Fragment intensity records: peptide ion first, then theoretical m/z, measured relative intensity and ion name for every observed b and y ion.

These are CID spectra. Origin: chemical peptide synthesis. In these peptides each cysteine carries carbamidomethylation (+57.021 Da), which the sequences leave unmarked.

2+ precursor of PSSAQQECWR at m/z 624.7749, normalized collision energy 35
175.119	3	y1
185.092	58	b2
272.124	89	b3
343.161	158	b4
361.198	293	y2
471.220	218	b5
489.217	48	y7 2+
521.229	660	y3
532.733	118	y8 2+
576.249	132	y9 2+
599.278	170	b6
650.271	733	y4
728.321	208	b7
778.330	987	y5
888.352	235	b8
906.389	737	y6
977.426	438	y7
1064.458	999	y8
1074.431	130	b9
1151.490	386	y9

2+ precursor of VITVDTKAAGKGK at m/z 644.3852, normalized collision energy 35
204.134	47	y2
213.160	67	b2
266.166	1	y6 2+
314.207	92	b3
330.214	4	y7 2+
332.229	15	y3
379.226	1	b7 2+
380.737	39	y8 2+
389.251	68	y4
413.276	15	b4
414.745	3	b8 2+
438.251	51	y9 2+
450.263	1	b9 2+
460.288	82	y5
478.774	31	b10 2+
487.785	102	y10 2+
528.303	78	b5
531.325	220	y6
538.309	999	y11 2+
542.822	6	b11 2+
571.332	58	b12 2+
594.851	172	y12 2+
629.350	32	b6
659.420	83	y7
757.445	24	b7
760.468	339	y8
828.483	65	b8
875.495	441	y9
899.520	79	b9
956.541	54	b10
974.563	170	y10
1075.611	465	y11
1084.636	138	b11
1141.658	24	b12
1188.695	6	y12

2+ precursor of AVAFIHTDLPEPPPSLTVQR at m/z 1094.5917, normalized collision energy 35
389.218	17	b4
402.246	9	y3
502.302	18	b5
503.294	30	y4
533.290	3	b10 2+
562.309	8	y10 2+
616.378	13	y5
639.361	95	b6
646.338	4	b12 2+
667.377	4	y12 2+
703.410	18	y6
740.409	82	b7
743.390	4	b14 2+
775.415	6	y14 2+
786.906	6	b15 2+
800.462	40	y7
843.944	172	y15 2+
855.436	270	b8
897.515	70	y8
900.486	127	y16 2+
943.507	4	b18 2+
968.520	580	b9
974.020	55	y17 2+
994.568	999	y9
1007.536	4	b19 2+
1009.539	53	y18 2+
1065.573	28	b10
1123.611	36	y10
1194.615	446	b11
1220.663	918	y11
1291.668	14	b12
1333.747	215	y12
1388.721	14	b13
1448.774	140	y13
1485.774	3	b14
1549.822	167	y14
1572.806	5	b15
1685.890	13	b16
1686.881	99	y15
1786.937	8	b17
1799.965	20	y16
1886.006	10	b18
1947.033	1	y17

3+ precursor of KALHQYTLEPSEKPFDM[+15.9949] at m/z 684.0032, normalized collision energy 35
200.139	2	b2
281.080	22	y2
313.223	14	b3
371.206	2	b6 2+
421.730	51	b7 2+
428.149	8	y3
435.189	9	y7 2+
450.282	33	b4
478.272	152	b8 2+
483.715	999	y8 2+
525.201	81	y4
542.793	947	b9 2+
548.237	71	y9 2+
578.341	45	b5
591.319	67	b10 2+
604.779	21	y10 2+
634.835	57	b11 2+
653.296	118	y5
655.303	59	y11 2+
699.357	45	b12 2+
736.834	9	y12 2+
741.404	19	b6
763.404	56	b13 2+
782.339	69	y6
842.452	65	b7
869.371	118	y7
869.393	118	y14 2+
885.465	57	b15 2+
925.935	1	y15 2+
942.978	138	b16 2+
955.536	110	b8
961.454	37	y16 2+
966.424	769	y8
1084.579	508	b9
1095.466	71	y9
1181.631	1	b10
1208.550	6	y10
1268.663	2	b11
1309.598	6	y11
1397.706	3	b12

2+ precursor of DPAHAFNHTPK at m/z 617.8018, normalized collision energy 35
213.087	2	b2
244.166	34	y2
284.124	4	b3
320.148	1	b6 2+
345.213	15	y3
372.195	1	y6 2+
377.169	7	b7 2+
407.714	1	y7 2+
421.183	19	b4
445.699	3	b8 2+
476.243	116	y8 2+
482.272	9	y4
492.220	19	b5
496.223	15	b9 2+
511.762	38	y9 2+
544.749	8	b10 2+
560.288	999	y10 2+
596.315	26	y5
639.289	9	b6
743.383	30	y6
753.331	7	b7
814.421	51	y7
890.390	14	b8
951.480	19	y8
991.438	46	b9
1022.517	4	y9
1088.491	3	b10